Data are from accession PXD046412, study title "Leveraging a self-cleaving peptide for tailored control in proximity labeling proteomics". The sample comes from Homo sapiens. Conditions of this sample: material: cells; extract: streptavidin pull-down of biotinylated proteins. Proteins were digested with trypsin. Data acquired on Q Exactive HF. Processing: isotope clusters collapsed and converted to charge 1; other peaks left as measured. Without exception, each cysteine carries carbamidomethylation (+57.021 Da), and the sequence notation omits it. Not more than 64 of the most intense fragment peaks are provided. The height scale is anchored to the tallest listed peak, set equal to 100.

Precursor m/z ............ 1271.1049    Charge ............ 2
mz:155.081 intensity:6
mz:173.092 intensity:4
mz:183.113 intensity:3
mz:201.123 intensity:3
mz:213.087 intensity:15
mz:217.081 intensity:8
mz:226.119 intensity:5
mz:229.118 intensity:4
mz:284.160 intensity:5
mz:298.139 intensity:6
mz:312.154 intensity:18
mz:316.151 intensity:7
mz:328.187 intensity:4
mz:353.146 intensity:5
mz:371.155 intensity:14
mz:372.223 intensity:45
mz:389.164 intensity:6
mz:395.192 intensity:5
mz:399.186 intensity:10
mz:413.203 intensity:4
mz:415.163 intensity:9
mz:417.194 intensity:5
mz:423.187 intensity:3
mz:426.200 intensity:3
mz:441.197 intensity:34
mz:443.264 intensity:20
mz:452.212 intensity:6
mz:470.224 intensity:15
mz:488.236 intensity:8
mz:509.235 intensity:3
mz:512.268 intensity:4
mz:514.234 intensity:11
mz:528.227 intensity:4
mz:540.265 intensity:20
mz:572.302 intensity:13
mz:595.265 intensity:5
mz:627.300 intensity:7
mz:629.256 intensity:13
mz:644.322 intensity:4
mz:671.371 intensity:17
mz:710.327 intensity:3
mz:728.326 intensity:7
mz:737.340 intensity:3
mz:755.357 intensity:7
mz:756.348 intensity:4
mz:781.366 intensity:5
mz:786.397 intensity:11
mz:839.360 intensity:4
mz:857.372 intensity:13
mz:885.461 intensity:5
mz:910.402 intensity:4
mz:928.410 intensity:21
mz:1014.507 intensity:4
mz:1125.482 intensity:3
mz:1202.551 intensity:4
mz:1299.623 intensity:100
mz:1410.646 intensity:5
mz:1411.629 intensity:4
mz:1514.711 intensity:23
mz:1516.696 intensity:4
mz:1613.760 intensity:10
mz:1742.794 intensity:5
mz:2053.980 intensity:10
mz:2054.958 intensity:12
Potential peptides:
1. TDVTAPDVEVSQPGMEVDVEAPGAK - 0.99
Matched intensity: 78%
Source protein: Protein AHNAK2 (AHNAK2, Q8IVF2)
Precursor neutral mass: 2540.195 Da
Fragment assignments: {"155.081": "PG internal", "173.092": "TA internal", "201.123": "y2-NH3", "213.087": "PD internal", "217.081": "b2", "226.119": "QP internal", "229.118": "VE internal", "298.139": "b3-H2O", "312.154": "PDV internal", "316.151": "b3", "328.187": "VEV internal", "372.223": "y4", "399.186": "b4-H2O", "415.163": "PGME internal", "417.194": "b4", "441.197": "PDVE internal", "443.264": "y5", "470.224": "b5-H2O", "488.236": "b5", "514.234": "PGMEV internal", "540.265": "PDVEV internal", "572.302": "y6", "627.300": "PDVEVS internal", "629.256": "PGMEVD internal", "671.371": "y7", "781.366": "b8-H2O", "786.397": "y8", "885.461": "y9", "910.402": "b9-H2O", "928.410": "b9", "1014.507": "y10", "1202.551": "y12", "1299.623": "y13", "1410.646": "y14-NH3", "1514.711": "y15", "1613.760": "y16", "1742.794": "y17", "2053.980": "y20"}